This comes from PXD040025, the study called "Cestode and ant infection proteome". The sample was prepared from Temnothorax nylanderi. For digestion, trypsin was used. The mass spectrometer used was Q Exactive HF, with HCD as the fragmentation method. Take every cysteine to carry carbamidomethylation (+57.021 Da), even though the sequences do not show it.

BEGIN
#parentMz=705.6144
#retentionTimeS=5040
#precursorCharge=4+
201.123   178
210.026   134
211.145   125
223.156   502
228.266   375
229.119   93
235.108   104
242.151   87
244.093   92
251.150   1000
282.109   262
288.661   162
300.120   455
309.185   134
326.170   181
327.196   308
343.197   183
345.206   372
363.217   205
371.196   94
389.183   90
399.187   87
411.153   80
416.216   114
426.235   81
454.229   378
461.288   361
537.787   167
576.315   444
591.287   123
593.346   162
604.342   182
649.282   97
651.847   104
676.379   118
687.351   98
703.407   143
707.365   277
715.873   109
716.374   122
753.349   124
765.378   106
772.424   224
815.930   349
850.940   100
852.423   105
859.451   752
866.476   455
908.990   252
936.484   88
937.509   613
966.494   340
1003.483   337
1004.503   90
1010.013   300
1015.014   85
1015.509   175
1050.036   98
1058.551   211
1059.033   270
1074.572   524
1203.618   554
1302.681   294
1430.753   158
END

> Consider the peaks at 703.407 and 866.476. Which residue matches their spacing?
The difference is 163.069, which corresponds to tyrosine (Y), residue mass 163.063.

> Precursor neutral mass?
2818.428 Da, from (m/z − 1.00728) × 4.

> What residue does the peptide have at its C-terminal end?
Arginine, R.

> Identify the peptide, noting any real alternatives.
- HLPLDQPSDVSSLQVEHAYVNTLTR (99%)

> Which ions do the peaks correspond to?
int. SL: 201.123
int. LP: 211.145
a2: 223.156
int. LD: 229.119
int. AY: 235.108
int. LQ: 242.151
int. DQ: 244.093
b2: 251.150
int. PSD-H2O: 282.109
b5^2: 288.661
int. PSD: 300.120
int. PLD: 326.170
y6-H2O^2: 343.197
int. PSDV: 399.187
int. SSLQ: 416.216
int. PLDQ: 454.229
b4: 461.288
y9^2: 537.787
b5: 576.315
y5: 604.342
y11^2: 651.847
b6-NH3: 687.351
y6: 703.407
y12-NH3^2: 707.365
y12^2: 715.873
y12^2 13C: 716.374
y13^2: 772.424
y14^2: 815.930
y15-NH3^2: 850.940
y15^2: 859.451
y7: 866.476
y16^2: 908.990
y8: 937.509
y17^2: 966.494
b9: 1003.483
y18^2: 1010.013
y19-NH3^2: 1050.036
y19^2: 1058.551
b19^2: 1059.033
y9: 1074.572
y10: 1203.618
y11: 1302.681
y12: 1430.753

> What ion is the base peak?
For m/z 251.150, the assignment is b2: the first 2 residues (HL), charge 1+.